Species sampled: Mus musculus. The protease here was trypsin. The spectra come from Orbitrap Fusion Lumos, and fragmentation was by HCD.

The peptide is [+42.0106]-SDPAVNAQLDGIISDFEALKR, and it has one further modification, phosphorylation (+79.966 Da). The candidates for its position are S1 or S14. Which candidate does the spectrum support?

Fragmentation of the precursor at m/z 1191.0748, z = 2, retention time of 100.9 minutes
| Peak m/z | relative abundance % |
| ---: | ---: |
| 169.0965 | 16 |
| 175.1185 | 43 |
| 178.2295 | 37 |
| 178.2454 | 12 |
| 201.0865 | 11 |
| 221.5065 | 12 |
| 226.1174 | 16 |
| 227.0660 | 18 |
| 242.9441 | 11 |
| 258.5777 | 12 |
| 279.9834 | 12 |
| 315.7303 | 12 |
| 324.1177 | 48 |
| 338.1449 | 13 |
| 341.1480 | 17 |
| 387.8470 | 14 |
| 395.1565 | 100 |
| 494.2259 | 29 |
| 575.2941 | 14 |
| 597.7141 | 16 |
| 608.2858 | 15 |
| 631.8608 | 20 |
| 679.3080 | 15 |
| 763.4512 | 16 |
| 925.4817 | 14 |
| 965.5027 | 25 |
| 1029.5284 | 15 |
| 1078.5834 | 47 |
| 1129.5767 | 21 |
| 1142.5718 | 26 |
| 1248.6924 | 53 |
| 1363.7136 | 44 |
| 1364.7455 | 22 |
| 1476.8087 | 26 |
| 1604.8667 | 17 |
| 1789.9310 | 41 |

ion(s): y9 at 1078.5834, y11 at 1248.6924 and y12 at 1363.7136 | fits: S1 | does not fit: S14. The modification resides on S1; written in full, [+42.0106]-S[+79.9663]DPAVNAQLDGIISDFEALKR.

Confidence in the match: near certain, 99%
Ion assignments: 169.10 internal-PA, 175.12 y1, 201.09 internal-EA, 227.07 b2-H3PO4, 324.12 b3-H3PO4, 395.16 b4-H3PO4, 494.23 b5-H3PO4, 679.31 b7-H3PO4, 763.45 y6, 965.50 y8, 1078.58 y9, 1248.69 y11, 1363.71 y12, 1476.81 y13, 1604.87 y14, 1789.93 y16